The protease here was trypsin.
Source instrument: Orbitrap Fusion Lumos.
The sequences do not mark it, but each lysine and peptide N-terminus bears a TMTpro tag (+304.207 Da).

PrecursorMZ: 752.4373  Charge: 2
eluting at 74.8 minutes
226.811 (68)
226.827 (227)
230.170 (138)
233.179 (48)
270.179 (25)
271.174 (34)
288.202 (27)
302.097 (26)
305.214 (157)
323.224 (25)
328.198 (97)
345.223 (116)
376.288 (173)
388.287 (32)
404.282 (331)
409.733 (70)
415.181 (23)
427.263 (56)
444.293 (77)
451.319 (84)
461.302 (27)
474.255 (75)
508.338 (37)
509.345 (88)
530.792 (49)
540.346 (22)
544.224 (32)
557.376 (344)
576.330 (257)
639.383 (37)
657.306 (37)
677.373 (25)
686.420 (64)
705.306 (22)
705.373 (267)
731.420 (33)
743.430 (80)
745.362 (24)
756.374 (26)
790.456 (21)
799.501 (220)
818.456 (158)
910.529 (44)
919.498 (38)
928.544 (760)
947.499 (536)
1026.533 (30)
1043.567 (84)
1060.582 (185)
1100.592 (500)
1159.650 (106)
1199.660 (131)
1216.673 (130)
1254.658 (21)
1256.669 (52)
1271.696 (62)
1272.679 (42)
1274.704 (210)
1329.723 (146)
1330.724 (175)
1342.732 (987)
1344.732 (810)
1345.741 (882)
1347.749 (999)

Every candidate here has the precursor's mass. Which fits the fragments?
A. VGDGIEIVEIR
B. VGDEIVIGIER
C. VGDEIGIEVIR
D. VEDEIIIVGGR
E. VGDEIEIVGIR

VGDEIEIVGIR, candidate E. The b and y ion matches total 8 for A, 10 for B, 12 for C, 2 for D and 18 for E.

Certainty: very strong
Fragment assignments: 928.544 y8; 947.499 b6; 1100.592 y10; 557.376 y5; 404.282 b1; 705.373 b4; 576.330 b3; 799.501 y7; 1060.582 b7; 376.288 a1; 818.456 b5; 305.214 tag ion; 1216.673 b9; 345.223 y3; 1159.650 b8; 328.198 y3-NH3; 1043.567 y9; 743.430 parent-H2O(2+); 444.293 y4; 686.420 y6; 427.263 y4-NH3; 910.529 y8-H2O; 919.498 a6; 271.174 y2-NH3; 461.302 b2; 288.202 y2; 302.097 GDE internal; 677.373 a4; 270.179 IVG internal; 415.181 GDEI internal; 540.346 y5-NH3; 790.456 a5